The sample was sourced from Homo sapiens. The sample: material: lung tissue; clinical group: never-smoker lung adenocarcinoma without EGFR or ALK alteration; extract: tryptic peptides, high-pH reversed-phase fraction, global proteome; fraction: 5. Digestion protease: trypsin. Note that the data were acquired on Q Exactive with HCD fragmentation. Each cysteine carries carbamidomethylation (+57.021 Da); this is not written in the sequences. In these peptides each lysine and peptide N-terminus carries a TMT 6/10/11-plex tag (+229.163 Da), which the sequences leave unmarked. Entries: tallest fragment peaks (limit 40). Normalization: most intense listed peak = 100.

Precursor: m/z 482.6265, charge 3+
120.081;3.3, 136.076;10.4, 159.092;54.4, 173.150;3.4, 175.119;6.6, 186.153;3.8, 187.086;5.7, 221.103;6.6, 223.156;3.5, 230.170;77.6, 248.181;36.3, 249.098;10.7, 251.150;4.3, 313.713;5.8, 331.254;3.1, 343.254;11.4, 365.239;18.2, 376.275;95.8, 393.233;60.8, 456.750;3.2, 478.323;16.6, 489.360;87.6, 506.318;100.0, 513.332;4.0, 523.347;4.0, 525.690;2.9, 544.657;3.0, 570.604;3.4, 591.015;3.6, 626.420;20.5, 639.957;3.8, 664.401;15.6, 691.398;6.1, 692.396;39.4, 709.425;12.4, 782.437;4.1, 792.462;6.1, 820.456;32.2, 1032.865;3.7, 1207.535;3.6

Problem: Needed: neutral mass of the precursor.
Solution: A neutral mass of 1444.858 Da follows from (m/z − 1.00728) × 3.

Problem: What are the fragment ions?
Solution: 136.08 -> Imm-Y, 159.09 -> Imm-W, 223.16 -> internal-HL-CO, 230.17 -> tag ion, 251.15 -> internal-HL, 313.71 -> y_3^2+, 365.24 -> a_1, 376.28 -> y_1, 393.23 -> b_1, 478.32 -> a_2, 489.36 -> y_2, 506.32 -> b_2, 626.42 -> y_3, 664.40 -> a_3, 692.40 -> b_3, 792.46 -> a_4, 820.46 -> b_4

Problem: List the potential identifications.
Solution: YLWQHLK
Conf.: confident, 98%

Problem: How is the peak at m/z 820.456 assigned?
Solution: For m/z 820.456, the assignment is b_4: the first 4 residues (YLWQ), charge 1+.